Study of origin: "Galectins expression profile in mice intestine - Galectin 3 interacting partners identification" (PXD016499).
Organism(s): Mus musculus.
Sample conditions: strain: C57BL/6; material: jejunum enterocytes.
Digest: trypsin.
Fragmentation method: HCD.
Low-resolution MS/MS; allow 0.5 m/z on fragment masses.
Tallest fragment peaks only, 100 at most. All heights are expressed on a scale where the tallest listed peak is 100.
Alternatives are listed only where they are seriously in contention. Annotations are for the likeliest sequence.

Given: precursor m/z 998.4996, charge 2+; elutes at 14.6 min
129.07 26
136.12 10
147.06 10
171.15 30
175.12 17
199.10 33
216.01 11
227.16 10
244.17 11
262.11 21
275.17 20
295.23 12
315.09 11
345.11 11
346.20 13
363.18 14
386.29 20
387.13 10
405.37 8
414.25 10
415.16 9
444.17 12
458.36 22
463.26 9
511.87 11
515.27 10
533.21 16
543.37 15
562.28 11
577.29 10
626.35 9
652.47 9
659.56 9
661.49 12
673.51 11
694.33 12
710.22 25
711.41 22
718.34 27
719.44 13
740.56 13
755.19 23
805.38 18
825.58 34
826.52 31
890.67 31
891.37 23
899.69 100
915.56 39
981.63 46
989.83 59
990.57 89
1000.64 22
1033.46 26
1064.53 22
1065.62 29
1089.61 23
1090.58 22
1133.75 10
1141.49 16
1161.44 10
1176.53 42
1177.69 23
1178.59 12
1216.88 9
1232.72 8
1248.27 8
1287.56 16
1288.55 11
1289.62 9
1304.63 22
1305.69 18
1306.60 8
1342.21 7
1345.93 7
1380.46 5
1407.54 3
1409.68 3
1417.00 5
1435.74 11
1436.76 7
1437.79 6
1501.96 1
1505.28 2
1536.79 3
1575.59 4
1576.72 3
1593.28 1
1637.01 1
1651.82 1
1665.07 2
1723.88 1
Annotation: {"y15^2": 899.69, "precursor-H2O^2": 989.83, "y10": 1176.53, "y14^2": 825.58, "b2": 199.10, "y15-H2O^2": 890.67, "a2": 171.15, "y6": 718.34, "y1-H2O": 129.07, "y10 13C": 1177.69, "y9": 1089.61, "y11": 1304.63, "a10": 1064.53, "y3-H2O": 386.29, "y2": 275.17, "y11 13C": 1305.69, "y11-NH3": 1287.56, "y4": 533.21, "b3": 346.20, "y6 13C": 719.44, "y5": 661.49, "y12": 1435.74, "y11-NH3 13C": 1288.55, "y4-H2O": 515.27, "y1": 147.06, "y12 13C": 1436.76, "b14-NH3": 1575.59, "b14-NH3 13C": 1576.72, "y13": 1536.79}
Potential peptides: {"VVFNTMQSGQWGKEEKK": "99%"}
Calculated monoisotopic mass: 1994.9884 Da; Order taken from the database: G9-W11